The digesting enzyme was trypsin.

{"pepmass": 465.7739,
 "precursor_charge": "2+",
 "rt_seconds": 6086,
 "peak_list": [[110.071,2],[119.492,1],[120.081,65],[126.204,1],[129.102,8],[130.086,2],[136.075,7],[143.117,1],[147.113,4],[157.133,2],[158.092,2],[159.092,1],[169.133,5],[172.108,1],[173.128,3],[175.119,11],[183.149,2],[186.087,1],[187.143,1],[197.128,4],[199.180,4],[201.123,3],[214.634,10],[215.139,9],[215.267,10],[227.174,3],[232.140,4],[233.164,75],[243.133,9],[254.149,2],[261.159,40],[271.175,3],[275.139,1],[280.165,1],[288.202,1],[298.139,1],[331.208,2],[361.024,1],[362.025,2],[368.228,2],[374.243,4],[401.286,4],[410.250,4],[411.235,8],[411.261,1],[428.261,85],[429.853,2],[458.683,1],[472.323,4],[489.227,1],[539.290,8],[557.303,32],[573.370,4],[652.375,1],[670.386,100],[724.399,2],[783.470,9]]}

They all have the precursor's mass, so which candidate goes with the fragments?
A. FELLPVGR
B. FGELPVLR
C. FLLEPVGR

FLLEPVGR (C).

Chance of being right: 99%
Identified fragments: [(175.119, "y1 +R"), (232.140, "y2 +G"), (331.208, "y3 +V"), (428.261, "y4 +P"), (214.634, "y4(2+)"), (557.303, "y5 +E"), (670.386, "y6 +L"), (783.470, "y7 +L"), (261.159, "b2 +FL"), (374.243, "b3 +L"), (158.092, "y1-17"), (410.250, "y4-18"), (411.235, "y4-17"), (539.290, "y5-18"), (652.375, "y6-18"), (233.164, "a2"), (169.133, "int. PV-28"), (197.128, "int. PV"), (199.180, "int. LL-28"), (215.139, "int. LE-28"), (227.174, "int. LL"), (243.133, "int. LE"), (254.149, "int. PVG"), (120.081, "F immonium")]